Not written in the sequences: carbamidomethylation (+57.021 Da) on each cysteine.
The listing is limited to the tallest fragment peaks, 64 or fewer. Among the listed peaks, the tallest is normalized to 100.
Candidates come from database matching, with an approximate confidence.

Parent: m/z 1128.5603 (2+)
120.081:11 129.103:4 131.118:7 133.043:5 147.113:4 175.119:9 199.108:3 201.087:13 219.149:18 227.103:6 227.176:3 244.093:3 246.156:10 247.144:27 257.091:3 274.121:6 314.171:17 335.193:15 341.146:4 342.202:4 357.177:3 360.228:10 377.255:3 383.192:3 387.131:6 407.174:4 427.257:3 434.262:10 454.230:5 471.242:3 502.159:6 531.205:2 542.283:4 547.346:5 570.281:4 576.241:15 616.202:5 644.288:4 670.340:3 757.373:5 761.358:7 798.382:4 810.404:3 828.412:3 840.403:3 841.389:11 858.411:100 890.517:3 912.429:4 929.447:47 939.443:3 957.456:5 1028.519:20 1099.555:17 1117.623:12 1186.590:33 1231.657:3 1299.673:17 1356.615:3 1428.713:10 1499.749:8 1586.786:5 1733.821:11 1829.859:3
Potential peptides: {"AELLDQSAELSAVAPPAW(diox)EAR": "fairly confident, 85%"}
Elemental formula: C98H154N26O35 | Mass error: -0.4 ppm | Explained intensity: 65% | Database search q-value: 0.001 | Neutral mass: 2255.106 Da | Residues the ladder does not order: A1-E2, P16-E19
Explained peaks: [(858.411, "y7"), (929.447, "y8"), (1186.590, "y11"), (1028.519, "y9"), (1099.555, "y10"), (1299.673, "y12"), (314.171, "b3"), (576.241, "y4-NH3"), (201.087, "b2"), (841.389, "y7-NH3"), (1428.713, "y13"), (246.156, "y2"), (175.119, "y1"), (1499.749, "y14"), (761.358, "y6"), (1586.786, "y15"), (757.373, "b7"), (957.456, "b9"), (542.283, "b5"), (342.202, "int. LLD"), (912.429, "y8-NH3"), (828.412, "b8"), (939.443, "b9-H2O"), (357.177, "int. LDQ"), (670.340, "b6"), (1829.859, "y17"), (244.093, "int. DQ"), (427.257, "b4"), (227.176, "int. LL"), (840.403, "y7-H2O"), (810.404, "b8-H2O"), (471.242, "int. ELLD")]

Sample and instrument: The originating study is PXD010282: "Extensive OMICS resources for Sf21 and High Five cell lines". Species in the dataset: Spodoptera frugiperda and Trichoplusia ni. Experimental condition: strain: Sf21; material: cells; extract: tryptic peptides, high pH reversed-phase prefractionated; method: MaxQuant Andromeda peak list, HCD FTMS. Digestion enzyme: trypsin. Fragments with a clear isotope pattern were recalculated as singly charged ions.